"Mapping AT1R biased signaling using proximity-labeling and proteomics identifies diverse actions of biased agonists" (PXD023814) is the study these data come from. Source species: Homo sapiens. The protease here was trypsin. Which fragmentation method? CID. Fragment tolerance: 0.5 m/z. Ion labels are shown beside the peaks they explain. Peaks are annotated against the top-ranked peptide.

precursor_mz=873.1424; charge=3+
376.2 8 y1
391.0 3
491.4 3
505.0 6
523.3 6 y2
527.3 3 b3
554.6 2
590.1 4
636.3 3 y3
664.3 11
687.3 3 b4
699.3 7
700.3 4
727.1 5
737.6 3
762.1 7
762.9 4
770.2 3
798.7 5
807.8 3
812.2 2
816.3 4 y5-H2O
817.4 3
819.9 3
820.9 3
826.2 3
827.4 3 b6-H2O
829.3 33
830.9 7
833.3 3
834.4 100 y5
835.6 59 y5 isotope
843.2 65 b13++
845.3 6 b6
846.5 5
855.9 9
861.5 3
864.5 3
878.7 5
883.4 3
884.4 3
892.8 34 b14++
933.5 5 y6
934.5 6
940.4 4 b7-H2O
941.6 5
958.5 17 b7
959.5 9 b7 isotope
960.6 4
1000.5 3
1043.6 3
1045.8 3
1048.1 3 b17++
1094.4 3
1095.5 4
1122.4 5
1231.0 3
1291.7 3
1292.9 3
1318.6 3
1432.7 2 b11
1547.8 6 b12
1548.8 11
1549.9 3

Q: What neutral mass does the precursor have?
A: Applying (m/z − 1.00728) × 3 yields 2616.405 Da.

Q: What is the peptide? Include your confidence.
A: [TMT6plex]-ALLC[Carbamidomethyl]GTLPFDDDHVPTLFK[TMT6plex]
Assignment confidence: 0.99

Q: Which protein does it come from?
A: 5'-AMP-activated protein kinase catalytic subunit alpha-1 (PRKAA1, Q13131), residues 217 to 235.

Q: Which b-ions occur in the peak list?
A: b3, b4, b6, b7, b11, b12, b13, b14 and b17.

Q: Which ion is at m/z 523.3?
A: The signal at m/z 523.3 corresponds to y2, namely the last 2 residues (FK), charge 1+.

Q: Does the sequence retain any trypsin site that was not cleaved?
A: None were missed.